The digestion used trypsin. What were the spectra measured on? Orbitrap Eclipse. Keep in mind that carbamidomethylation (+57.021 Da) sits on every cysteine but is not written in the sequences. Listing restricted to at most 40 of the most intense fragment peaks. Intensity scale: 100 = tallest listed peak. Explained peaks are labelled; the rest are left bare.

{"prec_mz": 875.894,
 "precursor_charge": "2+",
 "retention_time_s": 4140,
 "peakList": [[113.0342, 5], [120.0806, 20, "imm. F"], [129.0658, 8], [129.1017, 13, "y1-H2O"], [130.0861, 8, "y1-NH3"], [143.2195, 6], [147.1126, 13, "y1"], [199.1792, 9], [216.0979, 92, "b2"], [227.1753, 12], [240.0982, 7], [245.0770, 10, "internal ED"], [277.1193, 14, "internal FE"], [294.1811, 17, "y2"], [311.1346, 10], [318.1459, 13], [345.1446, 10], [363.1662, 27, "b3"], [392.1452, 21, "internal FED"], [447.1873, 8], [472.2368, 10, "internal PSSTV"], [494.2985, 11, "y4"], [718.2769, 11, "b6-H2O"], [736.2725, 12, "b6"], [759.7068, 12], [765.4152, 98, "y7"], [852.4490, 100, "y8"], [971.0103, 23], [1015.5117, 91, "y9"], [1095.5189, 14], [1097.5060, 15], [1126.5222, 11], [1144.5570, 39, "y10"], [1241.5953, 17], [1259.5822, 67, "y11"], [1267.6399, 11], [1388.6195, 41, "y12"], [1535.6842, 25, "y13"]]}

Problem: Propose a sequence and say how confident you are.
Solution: TNFEDEYSPSSTVFK
How sure: 99%
Runners-up: none close

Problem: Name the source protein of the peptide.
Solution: Uncharacterized protein (KIW84_032157, A0A9D4XUD1, Pisum sativum), residues 10 to 24.

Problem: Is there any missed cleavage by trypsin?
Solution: None.

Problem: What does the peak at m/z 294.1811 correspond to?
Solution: Peak m/z 294.1811 -> y2: the last 2 residues (FK), charge 1+.